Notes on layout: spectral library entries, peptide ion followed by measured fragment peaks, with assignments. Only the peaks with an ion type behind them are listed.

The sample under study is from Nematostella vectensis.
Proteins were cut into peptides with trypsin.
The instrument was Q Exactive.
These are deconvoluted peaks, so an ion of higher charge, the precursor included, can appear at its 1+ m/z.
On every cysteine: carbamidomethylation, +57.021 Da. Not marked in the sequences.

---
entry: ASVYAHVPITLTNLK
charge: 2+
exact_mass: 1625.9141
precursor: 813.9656
MZ: [129.10,130.09,136.08,147.11,240.13,258.15,260.20,308.17,421.21,471.24,475.29,601.31,629.30,700.38,728.37,899.55,998.63,1135.69,1206.73,1626.92]
h: [17,5,9,8,10,4,4,4,4,4,4,7,20,6,28,54,12,20,6,100]
assignment: ["y1-H2O","y1-NH3","Imm-Y","y1","b3-H2O","b3","y2","AHV internal","b4","VYAH internal","y4","a6","b6","a7","b7","y8","y9","y10","y11","p"]
ID confidence: firm, 99%

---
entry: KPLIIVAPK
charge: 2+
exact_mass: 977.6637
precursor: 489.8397
MZ: [70.07,72.08,84.08,86.10,129.10,130.09,147.11,226.16,244.17,850.57,978.67]
h: [100,47,55,60,46,11,18,7,15,17,19]
assignment: ["Imm-P","Imm-V","Imm-K-NH3","Imm-L/I","y1-H2O","y1-NH3","y1","b2","y2","y8","p"]
ID confidence: good, 95%

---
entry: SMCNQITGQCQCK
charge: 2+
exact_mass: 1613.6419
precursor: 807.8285
MZ: [129.10,130.09,133.04,147.11,191.08,219.08,243.11,275.08,289.10,307.14,379.11,403.14,417.19,418.18,435.20,493.15,595.23,604.18,621.21,717.27,780.31,881.36,994.44,1236.55,1396.58]
h: [5,5,44,5,15,8,4,20,6,23,7,23,4,6,5,5,24,7,5,4,40,100,40,6,4]
assignment: ["y1-H2O","y1-NH3","Imm-C(cam)","y1","a2","b2","NQ internal","CN internal","QC internal","y2","b3","CNQ internal","y3-H2O","y3-NH3","y3","b4","y4","b5-NH3","b5","b6-NH3","y6","y7","y8","y10","y11"]
ID confidence: firm, 99%